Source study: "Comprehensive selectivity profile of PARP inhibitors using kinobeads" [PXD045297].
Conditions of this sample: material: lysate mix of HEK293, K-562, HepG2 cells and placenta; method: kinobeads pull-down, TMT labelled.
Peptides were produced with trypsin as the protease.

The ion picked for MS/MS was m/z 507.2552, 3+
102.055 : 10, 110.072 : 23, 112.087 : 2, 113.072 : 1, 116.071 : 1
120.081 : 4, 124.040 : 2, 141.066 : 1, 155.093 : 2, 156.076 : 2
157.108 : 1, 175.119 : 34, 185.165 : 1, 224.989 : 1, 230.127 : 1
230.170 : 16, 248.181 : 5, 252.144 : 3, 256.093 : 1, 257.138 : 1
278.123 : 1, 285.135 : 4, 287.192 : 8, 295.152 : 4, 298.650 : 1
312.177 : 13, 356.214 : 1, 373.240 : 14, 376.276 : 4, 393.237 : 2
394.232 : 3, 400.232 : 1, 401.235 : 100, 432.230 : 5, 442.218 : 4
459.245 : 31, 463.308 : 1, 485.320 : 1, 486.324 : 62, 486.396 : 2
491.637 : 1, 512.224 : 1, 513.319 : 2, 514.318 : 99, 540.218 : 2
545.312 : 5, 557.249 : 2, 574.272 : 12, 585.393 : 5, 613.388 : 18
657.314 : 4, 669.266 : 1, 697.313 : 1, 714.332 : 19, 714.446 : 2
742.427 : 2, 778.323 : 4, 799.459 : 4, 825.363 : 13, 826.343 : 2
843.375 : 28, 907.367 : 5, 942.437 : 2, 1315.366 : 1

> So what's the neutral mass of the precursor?
In daltons, 1518.744, from (m/z − 1.00728) × 3.

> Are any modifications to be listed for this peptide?
Yes: a TMT 6/10/11-plex tag on the N-terminus and oxidation on M7.

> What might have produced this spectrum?
(tmt)-GNLVEGM(ox)DFHR, 0.99

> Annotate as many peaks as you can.
401.235 b2, 514.318 b3, 486.324 a3, 175.119 y1, 459.245 y3, 843.375 y7-CH4SO, 110.072 Imm-H, 714.332 y6-CH4SO, 613.388 b4, 230.170 tag ion, 373.240 a2, 312.177 y2, 574.272 y4, 102.055 Imm-E, 287.192 b1, 585.393 a4, 907.367 y7, 285.135 internal FH, 120.081 Imm-F, 778.323 y6, 295.152 y2-NH3, 442.218 y3-NH3, 657.314 y5-CH4SO, 742.427 b5, 557.249 y4-NH3, 112.087 Imm-R-NH3, 942.437 y8-CH4SO, 157.108 y1-H2O, 230.127 y3²⁺, 257.138 internal FH-CO

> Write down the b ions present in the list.
b1, b2, b3, b4 and b5.